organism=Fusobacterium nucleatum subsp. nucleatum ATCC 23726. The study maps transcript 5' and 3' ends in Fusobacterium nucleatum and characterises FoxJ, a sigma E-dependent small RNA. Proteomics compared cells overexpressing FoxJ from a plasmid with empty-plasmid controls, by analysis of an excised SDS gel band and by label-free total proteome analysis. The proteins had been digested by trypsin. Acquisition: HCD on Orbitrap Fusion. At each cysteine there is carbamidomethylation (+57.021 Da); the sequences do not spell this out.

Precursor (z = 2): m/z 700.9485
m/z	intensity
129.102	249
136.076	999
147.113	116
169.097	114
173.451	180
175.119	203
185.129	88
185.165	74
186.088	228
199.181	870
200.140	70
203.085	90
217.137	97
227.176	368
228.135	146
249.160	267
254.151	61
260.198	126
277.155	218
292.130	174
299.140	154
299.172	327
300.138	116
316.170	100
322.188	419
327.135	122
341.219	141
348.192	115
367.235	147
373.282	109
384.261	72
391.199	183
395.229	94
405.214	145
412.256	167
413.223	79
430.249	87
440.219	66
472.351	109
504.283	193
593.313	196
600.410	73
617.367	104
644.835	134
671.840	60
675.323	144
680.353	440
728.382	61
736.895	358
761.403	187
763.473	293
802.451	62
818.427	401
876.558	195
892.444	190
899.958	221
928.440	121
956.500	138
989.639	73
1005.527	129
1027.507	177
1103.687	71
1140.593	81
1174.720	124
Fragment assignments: 147.113 = y1; 260.198 = y2; 373.282 = y3; 472.351 = y4; 600.410 = y5; 763.473 = y6; 876.558 = y7; 989.639 = y8; 1103.687 = y9; 1174.720 = y10; 227.176 = b2; 412.256 = b4; 129.102 = y1-H2O; 395.229 = b4-NH3; 199.181 = a2; 384.261 = a4; 299.172 = int IAN; 341.219 = int NLI; 391.199 = int YQV; 405.214 = int IYQ; 504.283 = int NLIY; 136.076 = Y immonium
Candidate peptides:
1. LIANLIYQVILK | 99%
PTMs: none
Formula: C68H117N15O16
Theoretical neutral mass: 1399.8803 Da
Error: +1.6 ppm
Share of listed intensity explained: 44%
Protein's organism: Fusobacterium nucleatum
Neutral mass: 1399.882 Da